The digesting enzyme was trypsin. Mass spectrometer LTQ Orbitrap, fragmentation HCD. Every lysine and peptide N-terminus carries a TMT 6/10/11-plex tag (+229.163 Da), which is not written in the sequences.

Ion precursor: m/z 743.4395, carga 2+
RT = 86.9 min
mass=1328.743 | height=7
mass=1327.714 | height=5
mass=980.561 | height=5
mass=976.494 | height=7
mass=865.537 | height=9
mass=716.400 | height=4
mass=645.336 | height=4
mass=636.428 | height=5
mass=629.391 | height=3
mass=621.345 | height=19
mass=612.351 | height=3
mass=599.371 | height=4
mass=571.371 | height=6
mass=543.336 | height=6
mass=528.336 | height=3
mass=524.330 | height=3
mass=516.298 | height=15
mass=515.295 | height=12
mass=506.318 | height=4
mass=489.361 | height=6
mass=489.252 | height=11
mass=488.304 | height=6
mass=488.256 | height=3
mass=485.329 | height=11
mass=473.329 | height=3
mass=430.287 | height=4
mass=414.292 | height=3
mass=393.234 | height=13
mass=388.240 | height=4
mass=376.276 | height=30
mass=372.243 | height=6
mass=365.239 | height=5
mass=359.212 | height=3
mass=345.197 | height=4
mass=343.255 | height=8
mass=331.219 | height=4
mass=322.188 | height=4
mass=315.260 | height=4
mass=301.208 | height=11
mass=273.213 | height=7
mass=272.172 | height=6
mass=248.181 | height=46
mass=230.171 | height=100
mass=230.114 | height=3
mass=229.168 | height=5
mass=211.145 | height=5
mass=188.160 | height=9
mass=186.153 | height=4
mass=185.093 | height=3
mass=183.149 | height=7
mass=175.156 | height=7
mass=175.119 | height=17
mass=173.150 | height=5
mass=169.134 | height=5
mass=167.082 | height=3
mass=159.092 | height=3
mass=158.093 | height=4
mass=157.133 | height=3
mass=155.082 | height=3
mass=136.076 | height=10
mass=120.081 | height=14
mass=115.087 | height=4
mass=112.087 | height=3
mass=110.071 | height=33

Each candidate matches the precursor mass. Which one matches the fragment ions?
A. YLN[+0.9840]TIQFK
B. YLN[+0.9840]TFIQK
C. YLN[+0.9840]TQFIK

Answer: C, YLN[+0.9840]TQFIK. Tally of matched b and y ions: 6 for A, 6 for B and 8 for C.

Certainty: 0.99
Peak assignments: 376.276 = y1 | 489.361 = y2 | 636.428 = y3 | 865.537 = y5 | 980.561 = y6 | 393.234 = b1 | 506.318 = b2 | 621.345 = b3 | 488.304 = b2-H2O | 365.239 = a1 | 120.081 = F immonium | 136.076 = Y immonium | 230.171 = cleaved tag